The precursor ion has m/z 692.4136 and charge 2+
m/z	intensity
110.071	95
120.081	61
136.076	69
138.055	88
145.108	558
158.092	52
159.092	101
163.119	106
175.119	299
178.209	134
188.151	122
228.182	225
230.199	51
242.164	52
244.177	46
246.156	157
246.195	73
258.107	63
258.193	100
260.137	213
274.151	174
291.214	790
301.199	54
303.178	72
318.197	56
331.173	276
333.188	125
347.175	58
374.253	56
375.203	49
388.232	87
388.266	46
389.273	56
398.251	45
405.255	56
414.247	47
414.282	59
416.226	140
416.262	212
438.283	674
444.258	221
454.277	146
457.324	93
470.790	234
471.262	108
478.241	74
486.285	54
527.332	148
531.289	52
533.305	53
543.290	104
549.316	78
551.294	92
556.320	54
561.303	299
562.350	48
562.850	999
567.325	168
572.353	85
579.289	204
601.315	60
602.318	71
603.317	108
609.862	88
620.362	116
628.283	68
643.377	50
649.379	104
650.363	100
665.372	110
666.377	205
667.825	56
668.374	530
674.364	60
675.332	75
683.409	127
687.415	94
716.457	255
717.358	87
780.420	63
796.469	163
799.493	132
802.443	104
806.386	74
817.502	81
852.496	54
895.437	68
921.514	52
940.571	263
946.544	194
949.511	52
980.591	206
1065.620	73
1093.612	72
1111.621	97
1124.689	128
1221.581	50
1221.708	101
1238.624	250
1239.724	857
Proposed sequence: [+144.1021]-DALK[+144.1021]TEFK[+144.1021]
Confidence: 99%
Modifications: an iTRAQ 4-plex tag on the N-terminus, an iTRAQ 4-plex tag on K4 and an iTRAQ 4-plex tag on K8
Calculated monoisotopic mass: 1382.8135 Da
Error: -0.6 ppm
Backbone bonds with an ion: 7 of 7
Taxon: Mus musculus
Order not fixed by the main ion series: none
Marked peaks: 120.081: Imm-F; 145.108: intact tag; 260.137: b1; 291.214: y1; 303.178: a2; 331.173: b2; 374.253: K[+144.1021]T internal; 416.262: a3; 438.283: y2; 444.258: b3; 457.324: ALK[+144.1021] internal; 470.790: y5²⁺; 527.332: y6²⁺; 549.316: y3-H2O; 562.850: y7²⁺; 567.325: y3; 650.363: y4-H2O; 668.374: y4; 683.409: p-H2O²⁺; 716.457: b4; 799.493: b5-H2O; 817.502: b5; 940.571: y5; 946.544: b6; 1065.620: a7; 1093.612: b7; 1124.689: y7

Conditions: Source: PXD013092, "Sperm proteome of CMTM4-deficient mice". This one is from Mus musculus. Conditions of this sample: material: sperm; itraq mix: Cmtm4 knockout and wild type. Cleavage enzyme: trypsin. These spectra were measured on Q Exactive.